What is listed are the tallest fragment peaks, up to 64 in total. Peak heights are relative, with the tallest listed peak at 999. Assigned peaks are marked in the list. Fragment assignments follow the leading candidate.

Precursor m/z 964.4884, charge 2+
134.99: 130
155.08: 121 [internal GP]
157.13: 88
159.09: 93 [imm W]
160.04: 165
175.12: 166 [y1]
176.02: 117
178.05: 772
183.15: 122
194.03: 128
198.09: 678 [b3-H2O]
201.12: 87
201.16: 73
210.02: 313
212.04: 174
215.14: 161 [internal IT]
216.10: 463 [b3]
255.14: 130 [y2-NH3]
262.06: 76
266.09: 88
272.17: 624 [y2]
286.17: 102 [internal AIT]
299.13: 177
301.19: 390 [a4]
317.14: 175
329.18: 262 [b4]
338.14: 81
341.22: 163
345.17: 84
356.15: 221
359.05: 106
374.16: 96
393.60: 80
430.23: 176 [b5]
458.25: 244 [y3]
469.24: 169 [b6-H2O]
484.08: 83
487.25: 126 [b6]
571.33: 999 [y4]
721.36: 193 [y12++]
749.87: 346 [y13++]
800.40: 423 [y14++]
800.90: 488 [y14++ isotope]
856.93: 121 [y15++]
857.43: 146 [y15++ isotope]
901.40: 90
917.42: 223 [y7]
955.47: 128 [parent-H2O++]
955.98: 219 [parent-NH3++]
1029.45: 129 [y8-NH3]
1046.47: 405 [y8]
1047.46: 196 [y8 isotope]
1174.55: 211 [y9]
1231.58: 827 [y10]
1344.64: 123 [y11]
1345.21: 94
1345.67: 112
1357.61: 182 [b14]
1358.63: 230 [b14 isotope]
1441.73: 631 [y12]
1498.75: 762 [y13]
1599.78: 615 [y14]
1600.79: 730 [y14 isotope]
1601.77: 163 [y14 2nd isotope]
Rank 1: GSAITGPIGKEC(cam)ADLWPR
Est. probability: 99%
Modified residues: carbamidomethylation on C12; Formula: C84H134N24O26S; Monoisotopic mass: 1926.9622 Da; Organism: Arabidopsis thaliana; Measured neutral mass: 1926.962 Da; Residues whose order the peaks leave open: G1-A3, C12-D14

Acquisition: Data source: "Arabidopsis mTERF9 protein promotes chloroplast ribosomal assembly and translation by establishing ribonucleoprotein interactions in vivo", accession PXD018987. Sample: Arabidopsis thaliana. Analysis was carried out on Q Exactive.